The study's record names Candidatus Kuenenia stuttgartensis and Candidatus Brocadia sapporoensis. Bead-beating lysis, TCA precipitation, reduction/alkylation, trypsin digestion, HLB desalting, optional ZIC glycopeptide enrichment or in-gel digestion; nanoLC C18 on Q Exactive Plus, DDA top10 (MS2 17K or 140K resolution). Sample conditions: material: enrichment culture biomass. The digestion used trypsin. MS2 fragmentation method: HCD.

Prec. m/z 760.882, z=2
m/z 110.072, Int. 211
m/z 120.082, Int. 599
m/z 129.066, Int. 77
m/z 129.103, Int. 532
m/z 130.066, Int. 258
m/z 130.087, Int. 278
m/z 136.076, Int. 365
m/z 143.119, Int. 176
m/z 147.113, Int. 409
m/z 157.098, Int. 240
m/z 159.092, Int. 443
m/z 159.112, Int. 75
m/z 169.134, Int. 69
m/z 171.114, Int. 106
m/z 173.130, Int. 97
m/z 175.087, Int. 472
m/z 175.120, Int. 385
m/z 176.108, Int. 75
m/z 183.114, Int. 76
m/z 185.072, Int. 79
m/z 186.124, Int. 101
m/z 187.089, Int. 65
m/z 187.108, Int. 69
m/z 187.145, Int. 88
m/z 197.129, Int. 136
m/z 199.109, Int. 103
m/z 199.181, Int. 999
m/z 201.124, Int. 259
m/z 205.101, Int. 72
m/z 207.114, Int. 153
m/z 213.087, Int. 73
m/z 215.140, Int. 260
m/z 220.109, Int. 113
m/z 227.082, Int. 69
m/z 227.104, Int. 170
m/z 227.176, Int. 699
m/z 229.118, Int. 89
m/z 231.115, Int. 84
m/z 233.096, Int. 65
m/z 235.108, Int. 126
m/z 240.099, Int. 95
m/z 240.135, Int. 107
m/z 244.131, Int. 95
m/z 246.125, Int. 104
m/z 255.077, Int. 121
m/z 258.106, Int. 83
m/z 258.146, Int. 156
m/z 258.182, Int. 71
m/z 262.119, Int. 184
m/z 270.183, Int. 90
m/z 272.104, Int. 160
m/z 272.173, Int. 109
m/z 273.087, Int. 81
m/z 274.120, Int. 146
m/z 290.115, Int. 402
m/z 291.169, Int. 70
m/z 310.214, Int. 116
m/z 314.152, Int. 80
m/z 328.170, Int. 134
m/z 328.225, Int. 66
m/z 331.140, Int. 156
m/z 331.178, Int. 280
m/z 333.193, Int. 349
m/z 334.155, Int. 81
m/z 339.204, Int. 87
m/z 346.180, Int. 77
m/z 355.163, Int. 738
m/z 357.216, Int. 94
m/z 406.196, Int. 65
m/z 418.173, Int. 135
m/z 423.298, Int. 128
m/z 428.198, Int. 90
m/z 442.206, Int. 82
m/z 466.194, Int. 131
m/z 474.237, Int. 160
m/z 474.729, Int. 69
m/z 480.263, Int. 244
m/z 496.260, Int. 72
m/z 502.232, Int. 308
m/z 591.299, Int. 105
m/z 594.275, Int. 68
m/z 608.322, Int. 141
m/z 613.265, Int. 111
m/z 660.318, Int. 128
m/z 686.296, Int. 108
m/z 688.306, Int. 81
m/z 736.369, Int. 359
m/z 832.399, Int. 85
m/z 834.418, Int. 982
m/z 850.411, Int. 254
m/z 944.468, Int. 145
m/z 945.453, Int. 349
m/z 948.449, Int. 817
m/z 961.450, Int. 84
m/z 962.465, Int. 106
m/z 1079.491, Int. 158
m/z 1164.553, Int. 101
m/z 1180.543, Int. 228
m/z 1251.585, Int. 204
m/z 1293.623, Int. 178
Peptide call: VGISW(ox)QPEQFWK
Posterior probability: 0.75
Fragment matches:
147.113  y1+
333.193  y2+
480.263  y3+
608.322  y4+
834.418  y6+
1164.553  y8+
1251.585  y9+
157.098  b2+
270.183  b3+
357.216  b4+
130.087  y1-NH3+
591.299  y4-NH3+
944.468  y7-H2O+
945.453  y7-NH3+
339.204  b4-H2O+
129.103  a2+
240.135  internal GIS-H2O
258.146  internal GIS
355.163  internal QPE
418.173  internal SW(ox)Q
428.198  internal W(ox)QP
502.232  internal PEQF
120.082  imm F
159.092  imm W